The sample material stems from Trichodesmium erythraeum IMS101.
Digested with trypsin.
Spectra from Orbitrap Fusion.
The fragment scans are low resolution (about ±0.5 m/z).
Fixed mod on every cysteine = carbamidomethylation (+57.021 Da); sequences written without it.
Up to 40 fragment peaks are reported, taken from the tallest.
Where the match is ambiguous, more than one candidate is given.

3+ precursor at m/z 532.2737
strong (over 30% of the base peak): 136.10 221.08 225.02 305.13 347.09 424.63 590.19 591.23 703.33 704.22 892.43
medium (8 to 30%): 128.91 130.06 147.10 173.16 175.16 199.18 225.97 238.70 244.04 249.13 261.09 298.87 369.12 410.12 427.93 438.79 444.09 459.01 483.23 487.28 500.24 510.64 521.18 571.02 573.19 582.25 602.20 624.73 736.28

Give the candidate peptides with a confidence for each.
LYDKDGSLLNQSNK
Confidence: near certain, 99%

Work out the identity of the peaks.
136.10 imm. Y; 147.10 y1; 238.70 y4++; 249.13 a2; 261.09 y2; 347.09 b6++; 573.19 y5-NH3; 590.19 y5; 591.23 y5 isotope; 602.20 y11++; 624.73 b11++; 703.33 y6; 892.43 b8